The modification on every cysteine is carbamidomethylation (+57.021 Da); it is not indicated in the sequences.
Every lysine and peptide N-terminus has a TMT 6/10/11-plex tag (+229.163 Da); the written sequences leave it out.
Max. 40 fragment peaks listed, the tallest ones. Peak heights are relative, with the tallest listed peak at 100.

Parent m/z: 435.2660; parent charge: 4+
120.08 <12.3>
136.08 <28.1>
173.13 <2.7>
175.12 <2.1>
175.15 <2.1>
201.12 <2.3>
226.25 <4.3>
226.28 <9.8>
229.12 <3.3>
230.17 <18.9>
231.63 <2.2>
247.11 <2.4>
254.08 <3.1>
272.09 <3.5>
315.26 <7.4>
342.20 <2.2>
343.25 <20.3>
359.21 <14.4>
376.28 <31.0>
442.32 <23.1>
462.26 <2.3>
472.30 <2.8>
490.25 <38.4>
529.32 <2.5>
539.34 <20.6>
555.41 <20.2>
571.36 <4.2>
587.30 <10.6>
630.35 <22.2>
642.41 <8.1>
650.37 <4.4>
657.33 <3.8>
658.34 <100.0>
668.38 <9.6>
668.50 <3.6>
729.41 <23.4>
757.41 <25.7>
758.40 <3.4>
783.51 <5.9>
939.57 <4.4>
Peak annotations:
ion	m/z
imm. Y	136.08
intact tag	230.17
a1	315.26
int LLD	342.20
b1	343.25
y1	376.28
b2	442.32
y2	539.34
b3	555.41
y3-H2O	650.37
y3	668.38
b5	783.51
b7-H2O	939.57
Peptide candidates:
#1 IVLLDSSLEYK (confidence 0.99)
PTMs: only the fixed ones; Calculated mass: 1737.0330 Da; Share of listed intensity explained: 38%; Cleavages seen: 7 of 10

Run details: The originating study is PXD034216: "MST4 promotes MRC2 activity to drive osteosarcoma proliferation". Sample species: Homo sapiens. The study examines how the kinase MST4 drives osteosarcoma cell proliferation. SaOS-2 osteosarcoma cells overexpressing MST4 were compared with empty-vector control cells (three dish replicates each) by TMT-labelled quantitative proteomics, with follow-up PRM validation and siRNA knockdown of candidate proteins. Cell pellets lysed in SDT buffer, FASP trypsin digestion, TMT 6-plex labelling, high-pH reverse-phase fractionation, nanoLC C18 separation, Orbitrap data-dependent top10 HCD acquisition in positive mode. Sample details: strain: SaOS-2; material: osteosarcoma cells; tmt mix: MST4 overexpression and empty vector control, three replicates each. The digesting enzyme was trypsin. The fragmentation method was HCD, and the measurements were made on Orbitrap Fusion.